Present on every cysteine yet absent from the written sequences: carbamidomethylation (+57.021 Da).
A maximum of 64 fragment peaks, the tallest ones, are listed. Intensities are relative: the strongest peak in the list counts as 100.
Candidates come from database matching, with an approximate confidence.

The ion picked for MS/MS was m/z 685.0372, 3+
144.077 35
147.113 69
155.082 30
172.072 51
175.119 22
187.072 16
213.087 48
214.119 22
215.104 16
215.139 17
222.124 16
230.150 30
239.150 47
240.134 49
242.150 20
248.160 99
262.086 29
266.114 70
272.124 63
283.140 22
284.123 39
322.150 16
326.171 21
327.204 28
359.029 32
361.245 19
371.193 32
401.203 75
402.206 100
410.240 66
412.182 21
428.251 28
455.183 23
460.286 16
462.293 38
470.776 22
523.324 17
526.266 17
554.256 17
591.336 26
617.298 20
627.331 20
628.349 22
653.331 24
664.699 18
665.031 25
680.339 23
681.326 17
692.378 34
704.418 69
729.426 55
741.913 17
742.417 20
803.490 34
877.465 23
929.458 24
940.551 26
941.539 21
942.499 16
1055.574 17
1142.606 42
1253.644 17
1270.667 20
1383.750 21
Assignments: y1+ (147.11); y2+ (248.16); y3+ (361.25); y4+ (462.29); y5+ (591.34); y6+ (704.42); y7+ (803.49); y8+ (940.55); y8++ (470.78); y9+ (1055.57); y10+ (1142.61); y11+ (1270.67); y12+ (1383.75); y12++ (692.38); y13++ (741.91); y16++ (877.47); b1+ (172.07); y2-H2O+ (230.15); y11-NH3+ (1253.64); b2-NH3+ (283.14); b5-NH3+ (554.26); b6-NH3+ (653.33); b11-NH3++ (617.30); a1+ (144.08); int DV (215.10); int TL (215.14); int LQ (242.15); int GDV (272.12); int GDVV (371.19); int VLQS (428.25); y13++ iso1 (742.42)
ID: (carb)-QKGDVVLQSDHVIETLTK - 95%
Chemical formula: C88H149N25O31 | Monoisotopic mass: 2052.0851 Da | Error: +2.3 ppm | Bond coverage: 15 of 17 | Measured neutral mass: 2052.090 Da | Order not shown by the fragments: G3-V5

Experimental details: The origin of the sample is Homo sapiens. Sample details: material: lung tissue; clinical group: lung squamous cell carcinoma tumor; method: label-free LC-MS/MS, Q Exactive, basic reversed-phase fractionation; fraction: bRPLC fraction 06. Digest: trypsin. Precursors were fragmented using HCD.